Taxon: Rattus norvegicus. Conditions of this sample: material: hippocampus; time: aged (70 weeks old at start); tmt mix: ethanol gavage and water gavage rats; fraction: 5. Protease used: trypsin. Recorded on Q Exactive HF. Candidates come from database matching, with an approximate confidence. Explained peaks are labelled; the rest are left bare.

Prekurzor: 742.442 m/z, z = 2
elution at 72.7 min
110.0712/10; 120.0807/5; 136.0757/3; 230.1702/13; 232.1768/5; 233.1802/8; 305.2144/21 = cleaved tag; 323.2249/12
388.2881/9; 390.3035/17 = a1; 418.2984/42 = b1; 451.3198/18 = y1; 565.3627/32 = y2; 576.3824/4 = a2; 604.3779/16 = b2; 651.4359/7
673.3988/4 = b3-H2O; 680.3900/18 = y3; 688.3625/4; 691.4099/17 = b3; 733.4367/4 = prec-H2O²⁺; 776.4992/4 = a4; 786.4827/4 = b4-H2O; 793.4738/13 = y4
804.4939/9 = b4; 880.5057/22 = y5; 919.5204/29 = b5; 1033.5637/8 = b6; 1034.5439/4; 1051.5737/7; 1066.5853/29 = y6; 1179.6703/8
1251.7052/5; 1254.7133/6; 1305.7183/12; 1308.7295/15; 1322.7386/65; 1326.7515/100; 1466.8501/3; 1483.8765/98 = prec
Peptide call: [TMTpro]-LWSLDNK[TMTpro] (prob. 0.99)
PTMs: a TMTpro tag on the N-terminus and a TMTpro tag on K7 | Calculated mass: 1482.8692 Da | Backbone bonds with an ion: 6 of 6 | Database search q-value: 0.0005 | Stretches of unproven order: none